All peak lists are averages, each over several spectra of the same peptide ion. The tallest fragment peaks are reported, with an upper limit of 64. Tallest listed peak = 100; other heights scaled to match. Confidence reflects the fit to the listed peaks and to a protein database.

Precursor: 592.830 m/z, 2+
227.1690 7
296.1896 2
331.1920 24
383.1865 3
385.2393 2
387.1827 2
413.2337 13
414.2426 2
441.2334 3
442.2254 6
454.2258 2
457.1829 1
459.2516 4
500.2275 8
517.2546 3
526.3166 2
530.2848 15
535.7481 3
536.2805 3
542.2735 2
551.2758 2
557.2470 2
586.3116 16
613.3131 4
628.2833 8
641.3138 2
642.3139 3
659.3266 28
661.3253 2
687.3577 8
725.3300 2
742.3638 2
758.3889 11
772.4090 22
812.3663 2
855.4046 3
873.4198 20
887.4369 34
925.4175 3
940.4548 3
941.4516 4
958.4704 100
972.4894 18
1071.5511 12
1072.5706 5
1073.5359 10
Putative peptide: LIADIEAQPSK
Certainty: 99%
Calculated mass: 1183.6449 Da
Intensity explained: 67%
Bonds covered: 8 of 10
Stretches of unproven order: P9-K11
Peak annotations:
b2 227.1690
y3 331.1920
a4 385.2393
b4 413.2337
b4 isotope 414.2426
y4-H2O 441.2334
y4-NH3 442.2254
y4 459.2516
b5 526.3166
y5 530.2848
y10++ 536.2805
y6-H2O 641.3138
y6 659.3266
y7 772.4090
y8 887.4369
y9-H2O 940.4548
y9-NH3 941.4516
y9 958.4704
y10 1071.5511
y10 isotope 1072.5706

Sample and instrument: The sample was taken from Zea mays. The peptide ions were fragmented by CID.